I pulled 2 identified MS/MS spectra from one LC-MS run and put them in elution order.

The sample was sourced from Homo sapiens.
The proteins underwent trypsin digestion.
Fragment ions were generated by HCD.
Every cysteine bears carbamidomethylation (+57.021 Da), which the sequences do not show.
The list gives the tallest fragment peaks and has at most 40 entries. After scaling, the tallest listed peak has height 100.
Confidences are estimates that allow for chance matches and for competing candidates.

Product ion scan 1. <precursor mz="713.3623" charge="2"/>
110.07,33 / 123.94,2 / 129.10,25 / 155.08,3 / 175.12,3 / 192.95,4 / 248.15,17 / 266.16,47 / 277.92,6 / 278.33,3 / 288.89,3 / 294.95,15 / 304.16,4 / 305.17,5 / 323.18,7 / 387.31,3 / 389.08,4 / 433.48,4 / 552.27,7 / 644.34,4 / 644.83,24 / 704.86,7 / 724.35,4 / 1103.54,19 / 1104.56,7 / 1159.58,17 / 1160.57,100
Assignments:
* 175.12 = y1
* 304.16 = y2
* 1103.54 = y9
* 552.27 = y9++
* 1160.57 = y10
* 644.83 = y11++
* 266.16 = b2
* 323.18 = b3
* 248.15 = b2-H2O
* 305.17 = b3-H2O
* 1104.56 = b10-H2O
* 704.86 = precursor-NH3++
* 155.08 = int(GP)
* 110.07 = imm H
Likeliest peptide: HKGPPVFTQ[Deamidated]EER
Assignment confidence: high
Share of listed intensity explained: 75% | Measured neutral mass: 1424.710 Da

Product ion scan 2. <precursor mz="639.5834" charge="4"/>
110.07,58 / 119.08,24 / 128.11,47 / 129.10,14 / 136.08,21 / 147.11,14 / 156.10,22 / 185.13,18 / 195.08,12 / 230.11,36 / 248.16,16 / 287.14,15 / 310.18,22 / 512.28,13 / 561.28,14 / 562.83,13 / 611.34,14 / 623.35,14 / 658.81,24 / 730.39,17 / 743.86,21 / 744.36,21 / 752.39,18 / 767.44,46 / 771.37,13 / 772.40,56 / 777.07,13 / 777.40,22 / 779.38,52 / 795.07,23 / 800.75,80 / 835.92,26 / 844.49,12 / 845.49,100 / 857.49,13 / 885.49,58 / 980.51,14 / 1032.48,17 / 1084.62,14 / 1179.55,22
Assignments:
* 147.11 = y1
* 310.18 = y2
* 561.28 = y4
* 1032.48 = y8
* 1179.55 = y9
* 658.81 = y10++
* 743.86 = y12++
* 779.38 = y13++
* 835.92 = y14++
* 777.07 = y19+++
* 800.75 = y20+++
* 156.10 = b1
* 512.28 = b4
* 772.40 = b6
* 885.49 = b7
* 129.10 = y1-H2O
* 771.37 = y6-H2O
* 128.11 = a1
* 857.49 = a7
* 185.13 = int(IA)
* 110.07 = imm H
* 136.08 = imm Y
* 744.36 = y12++ isotope
* 777.40 = y19+++ isotope
Likeliest peptide: [Acetyl]-LAERPYIIAGLHFDQEVNHYK
Assignment confidence: very high
Share of listed intensity explained: 64% | Measured neutral mass: 2554.304 Da